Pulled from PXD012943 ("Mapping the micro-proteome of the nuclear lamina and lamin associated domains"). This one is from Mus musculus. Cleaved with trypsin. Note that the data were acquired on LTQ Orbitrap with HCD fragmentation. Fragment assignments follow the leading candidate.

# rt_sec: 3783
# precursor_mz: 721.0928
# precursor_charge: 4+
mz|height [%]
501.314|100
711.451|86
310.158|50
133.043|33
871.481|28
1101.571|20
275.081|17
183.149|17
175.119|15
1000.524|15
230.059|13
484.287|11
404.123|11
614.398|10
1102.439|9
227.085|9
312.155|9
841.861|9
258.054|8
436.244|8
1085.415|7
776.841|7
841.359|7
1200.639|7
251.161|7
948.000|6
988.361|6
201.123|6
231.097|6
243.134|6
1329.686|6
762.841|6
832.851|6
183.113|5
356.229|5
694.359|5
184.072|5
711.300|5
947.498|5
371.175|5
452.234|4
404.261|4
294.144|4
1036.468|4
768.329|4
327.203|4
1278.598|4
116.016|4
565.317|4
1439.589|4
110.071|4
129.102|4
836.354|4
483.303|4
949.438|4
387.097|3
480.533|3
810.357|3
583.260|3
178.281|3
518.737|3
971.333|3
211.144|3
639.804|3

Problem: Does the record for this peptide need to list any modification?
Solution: Yep: carbamidomethylation on C1, carbamidomethylation on C6, biotinylation on K10 and carbamidomethylation on C16.

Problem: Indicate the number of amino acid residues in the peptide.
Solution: Residues: 22.

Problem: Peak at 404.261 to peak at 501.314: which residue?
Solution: Delta = 97.053; match: proline (P) (residue mass 97.053).

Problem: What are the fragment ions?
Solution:
ion	m/z
y1	175.119
y3	404.261
y4	501.314
y4^2+	251.161
y5	614.398
y6	711.451
y6^2+	356.229
y7	871.481
y7^2+	436.244
y8	1000.524
y9	1101.571
y10	1200.639
y11	1329.686
y14^2+	947.498
b2	275.081
b3	404.123
b8	988.361
b9	1085.415
b10	1439.589
b10^3+	480.533
b11^2+	776.841
b12^2+	841.359
y4-H2O	483.303
y4-NH3	484.287
b2-NH3	258.054
b3-NH3	387.097
b8-NH3	971.333
b11-NH3^2+	768.329
b12-NH3^2+	832.851
a1	133.043
int. SL-H2O	183.113
int. PI-CO	183.149
int. SL	201.123
int. PI	211.144
int. TE	231.097
int. IE	243.134
int. PTK	327.203
int. C[+57.0215]PI	371.175
int. PK[+226.0776]	452.234
int. PK[+226.0776]I	565.317
int. PK[+226.0776]IE	694.359
Imm-H	110.071
b12^2+ M+1	841.861
y14^2+ M+1	948.000

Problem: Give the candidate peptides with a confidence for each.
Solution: C[+57.0215]NESLC[+57.0215]HSPK[+226.0776]IEVTEC[+57.0215]PIPTKR - 90%

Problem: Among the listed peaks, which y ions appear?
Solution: y1, y3, y4, y5, y6, y7, y8, y9, y10, y11 and y14.

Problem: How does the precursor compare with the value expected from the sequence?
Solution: The calculated m/z equals 721.0920; accordingly, the error equals +1.0 ppm.

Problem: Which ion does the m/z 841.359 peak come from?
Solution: m/z 841.359 = b12^2+; the first 12 residues (CNESLCHSPKIE), charge 2+.